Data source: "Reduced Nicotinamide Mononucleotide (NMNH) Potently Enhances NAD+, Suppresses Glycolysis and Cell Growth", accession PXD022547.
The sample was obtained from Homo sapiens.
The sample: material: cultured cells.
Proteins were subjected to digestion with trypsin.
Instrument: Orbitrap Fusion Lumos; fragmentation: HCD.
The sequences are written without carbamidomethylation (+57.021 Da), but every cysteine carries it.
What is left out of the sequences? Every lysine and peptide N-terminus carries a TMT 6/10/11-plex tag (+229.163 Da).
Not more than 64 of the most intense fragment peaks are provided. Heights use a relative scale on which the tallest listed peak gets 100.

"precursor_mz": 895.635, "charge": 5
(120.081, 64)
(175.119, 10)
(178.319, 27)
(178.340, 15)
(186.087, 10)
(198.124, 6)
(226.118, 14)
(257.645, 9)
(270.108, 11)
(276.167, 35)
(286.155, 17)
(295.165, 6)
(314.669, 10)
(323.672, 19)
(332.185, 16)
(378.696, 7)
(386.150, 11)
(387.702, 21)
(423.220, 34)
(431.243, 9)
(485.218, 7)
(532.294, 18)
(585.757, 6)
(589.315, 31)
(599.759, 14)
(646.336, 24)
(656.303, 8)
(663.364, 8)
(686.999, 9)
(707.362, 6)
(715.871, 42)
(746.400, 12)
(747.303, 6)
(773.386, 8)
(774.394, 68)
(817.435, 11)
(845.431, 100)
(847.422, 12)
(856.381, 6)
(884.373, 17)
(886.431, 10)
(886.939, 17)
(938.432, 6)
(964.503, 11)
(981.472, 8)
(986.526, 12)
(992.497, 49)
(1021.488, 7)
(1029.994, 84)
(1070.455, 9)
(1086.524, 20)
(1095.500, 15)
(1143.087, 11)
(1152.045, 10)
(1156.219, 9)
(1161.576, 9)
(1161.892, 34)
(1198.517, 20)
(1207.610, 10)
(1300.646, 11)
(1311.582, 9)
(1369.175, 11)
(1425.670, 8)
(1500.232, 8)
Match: SNTGGQAFPQCVFDHWQILPGDPFDNSSRPSQVVAETR - very likely
Mods: only the fixed ones
Molecular formula: C193[13C]4H294N55[15N]O62S
Calculated mass: 4473.1399 Da
Share of listed intensity explained: 66%
Taxon: Homo sapiens
Peak annotations:
(120.081, 64) <imm(F)>
(175.119, 10) <y1>
(178.319, 27) <?>
(178.340, 15) <?>
(186.087, 10) <internal-GQ>
(198.124, 6) <internal-PQ-CO>
(226.118, 14) <internal-PQ>
(257.645, 9) <?>
(270.108, 11) <internal-PGD>
(276.167, 35) <y2>
(286.155, 17) <?>
(295.165, 6) <?>
(314.669, 10) <?>
(323.672, 19) <?>
(332.185, 16) <?>
(378.696, 7) <?>
(386.150, 11) <internal-PQC>
(387.702, 21) <?>
(423.220, 34) <?>
(431.243, 9) <b2>
(485.218, 7) <internal-PQCV>
(532.294, 18) <b3>
(585.757, 6) <?>
(589.315, 31) <b4>
(599.759, 14) <?>
(646.336, 24) <b5>
(656.303, 8) <?>
(663.364, 8) <?>
(686.999, 9) <y19+++>
(707.362, 6) <y13-NH3++>
(715.871, 42) <y13++>
(746.400, 12) <a6>
(747.303, 6) <?>
(773.386, 8) <y14++>
(774.394, 68) <b6>
(817.435, 11) <a7>
(845.431, 100) <b7>
(847.422, 12) <?>
(856.381, 6) <?>
(884.373, 17) <?>
(886.431, 10) <y16-H2O++>
(886.939, 17) <y16-NH3++>
(938.432, 6) <b15++>
(964.503, 11) <a8>
(981.472, 8) <y18++>
(986.526, 12) <y9>
(992.497, 49) <b8>
(1021.488, 7) <y19-NH3++>
(1029.994, 84) <y19++>
(1070.455, 9) <?>
(1086.524, 20) <y20++>
(1095.500, 15) <b17++>
(1143.087, 11) <y21++>
(1152.045, 10) <b18++>
(1156.219, 9) <?>
(1161.576, 9) <?>
(1161.892, 34) <?>
(1198.517, 20) <?>
(1207.610, 10) <?>
(1300.646, 11) <?>
(1311.582, 9) <?>
(1369.175, 11) <?>
(1425.670, 8) <?>
(1500.232, 8) <?>